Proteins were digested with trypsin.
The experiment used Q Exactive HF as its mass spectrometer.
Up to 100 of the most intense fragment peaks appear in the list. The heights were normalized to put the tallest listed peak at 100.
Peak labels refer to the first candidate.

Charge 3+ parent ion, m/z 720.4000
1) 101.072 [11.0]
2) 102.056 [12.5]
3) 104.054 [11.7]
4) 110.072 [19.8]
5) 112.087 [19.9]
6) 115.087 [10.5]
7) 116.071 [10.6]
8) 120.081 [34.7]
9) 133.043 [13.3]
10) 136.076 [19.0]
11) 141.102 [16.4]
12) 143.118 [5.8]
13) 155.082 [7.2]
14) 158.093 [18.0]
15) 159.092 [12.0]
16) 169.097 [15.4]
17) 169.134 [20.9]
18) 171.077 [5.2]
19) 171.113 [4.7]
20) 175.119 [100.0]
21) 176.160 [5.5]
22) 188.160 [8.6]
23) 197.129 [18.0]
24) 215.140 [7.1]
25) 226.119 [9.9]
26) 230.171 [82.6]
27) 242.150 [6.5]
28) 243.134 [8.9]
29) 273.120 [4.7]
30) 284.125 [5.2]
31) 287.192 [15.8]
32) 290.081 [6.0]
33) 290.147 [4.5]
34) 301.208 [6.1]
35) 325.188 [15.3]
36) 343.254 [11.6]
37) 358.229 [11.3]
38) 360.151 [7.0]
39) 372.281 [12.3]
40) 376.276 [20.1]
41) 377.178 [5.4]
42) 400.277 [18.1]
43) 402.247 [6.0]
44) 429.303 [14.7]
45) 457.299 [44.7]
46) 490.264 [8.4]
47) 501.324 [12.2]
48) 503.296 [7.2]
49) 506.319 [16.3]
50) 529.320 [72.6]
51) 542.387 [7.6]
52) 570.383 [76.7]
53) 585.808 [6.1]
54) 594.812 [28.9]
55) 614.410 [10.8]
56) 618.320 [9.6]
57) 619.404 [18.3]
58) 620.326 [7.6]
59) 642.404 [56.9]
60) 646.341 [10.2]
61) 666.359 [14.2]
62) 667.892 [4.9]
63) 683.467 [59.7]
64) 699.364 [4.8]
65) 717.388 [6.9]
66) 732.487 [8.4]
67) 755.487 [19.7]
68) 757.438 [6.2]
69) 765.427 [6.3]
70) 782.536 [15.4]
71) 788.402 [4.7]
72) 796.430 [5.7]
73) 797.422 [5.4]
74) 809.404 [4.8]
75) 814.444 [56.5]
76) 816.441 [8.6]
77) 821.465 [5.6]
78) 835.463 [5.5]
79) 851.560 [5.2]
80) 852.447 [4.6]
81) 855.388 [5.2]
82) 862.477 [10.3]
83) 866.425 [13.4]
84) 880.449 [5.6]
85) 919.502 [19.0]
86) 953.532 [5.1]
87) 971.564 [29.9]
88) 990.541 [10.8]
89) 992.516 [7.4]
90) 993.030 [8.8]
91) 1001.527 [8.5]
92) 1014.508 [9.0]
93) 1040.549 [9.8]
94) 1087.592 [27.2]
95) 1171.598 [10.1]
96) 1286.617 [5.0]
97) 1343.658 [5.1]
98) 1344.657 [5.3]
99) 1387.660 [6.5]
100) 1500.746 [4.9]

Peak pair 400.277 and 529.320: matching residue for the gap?
Between the peaks lies a gap of 129.043, matching glutamate (E), for which the residue mass is 129.043.

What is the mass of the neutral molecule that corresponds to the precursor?
The neutral mass is 2158.178 Da, from (m/z − 1.00728) × 3.

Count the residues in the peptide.
Its length is 17 residues.

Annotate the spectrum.
y1 at 175.119 | y2 at 290.147 | y3 at 377.178 | y4 at 490.264 | y5 at 618.320 | y6 at 717.388 | y7 at 814.444 | y10²⁺ at 594.812 | y15²⁺ at 880.449 | b1 at 287.192 | b2 at 400.277 | b3 at 529.320 | b4 at 642.404 | b5 at 755.487 | b7 at 971.564 | b13²⁺ at 835.463 | b16²⁺ at 993.030 | y1-NH3 at 158.093 | y2-NH3 at 273.120 | y3-NH3 at 360.151 | y7-H2O at 796.430 | y7-NH3 at 797.422 | y9-NH3 at 1040.549 | y10-NH3 at 1171.598 | y10-H2O²⁺ at 585.808 | y11-NH3 at 1286.617 | y12-NH3 at 1387.660 | y13-NH3 at 1500.746 | a2 at 372.281 | a3 at 501.324 | a4 at 614.410 | internal PVQ at 325.188 | Q immonium at 101.072 | E immonium at 102.056 | M immonium at 104.054 | R-NH3 immonium at 112.087 | whole tag at 230.171

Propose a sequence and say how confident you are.
[TMT6plex]-GLEILTDMSRPVQLSDR
How sure: secure

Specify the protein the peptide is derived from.
T-complex protein 1 subunit delta (Cct4, P80315), residues 144 to 160.

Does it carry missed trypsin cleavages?
No, none.

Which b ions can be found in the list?
b1, b2, b3, b4, b5, b7, b13 and b16.

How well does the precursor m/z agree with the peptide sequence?
From the calculated m/z, 720.3946, an error of +7.5 ppm follows.